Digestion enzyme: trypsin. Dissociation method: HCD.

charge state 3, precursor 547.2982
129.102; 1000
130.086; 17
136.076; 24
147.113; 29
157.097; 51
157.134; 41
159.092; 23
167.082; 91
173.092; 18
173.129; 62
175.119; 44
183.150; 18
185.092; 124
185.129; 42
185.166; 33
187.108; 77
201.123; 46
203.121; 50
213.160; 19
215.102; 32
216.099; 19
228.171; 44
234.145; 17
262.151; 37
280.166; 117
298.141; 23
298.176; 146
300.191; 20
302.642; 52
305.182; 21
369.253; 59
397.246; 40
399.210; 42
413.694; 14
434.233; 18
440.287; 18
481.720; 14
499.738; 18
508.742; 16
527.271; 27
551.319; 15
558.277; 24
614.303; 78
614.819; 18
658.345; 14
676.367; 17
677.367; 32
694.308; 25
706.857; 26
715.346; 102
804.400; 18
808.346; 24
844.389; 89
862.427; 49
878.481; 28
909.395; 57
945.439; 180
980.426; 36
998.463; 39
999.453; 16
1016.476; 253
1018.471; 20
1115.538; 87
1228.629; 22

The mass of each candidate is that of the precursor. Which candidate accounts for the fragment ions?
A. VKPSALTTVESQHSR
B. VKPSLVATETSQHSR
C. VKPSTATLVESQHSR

VKPSLVATETSQHSR, labeled B.

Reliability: 99%
Labelled peaks:
y1 175.119
b2 228.171
y2 262.151
int. PSL-H2O 280.166
int. PSL 298.176
int. SLV 300.191
int. PSLV 397.246
y3 399.210
y7-H2O^2 413.694
y9-H2O^2 499.738
y9^2 508.742
y4 527.271
y10^2 558.277
y5 614.303
y11^2 614.819
y13^2 706.857
y6 715.346
y7 844.389
y8 945.439
y9-H2O 998.463
y9-NH3 999.453
y9 1016.476
y10 1115.538
y11 1228.629
Apparently also in the isolation window: IATNMEEASK/2 at m/z 547.26, with y1 147.113, b2 185.129, y2 234.145, y3 305.182, y6 694.308, y7 808.346, y8 909.395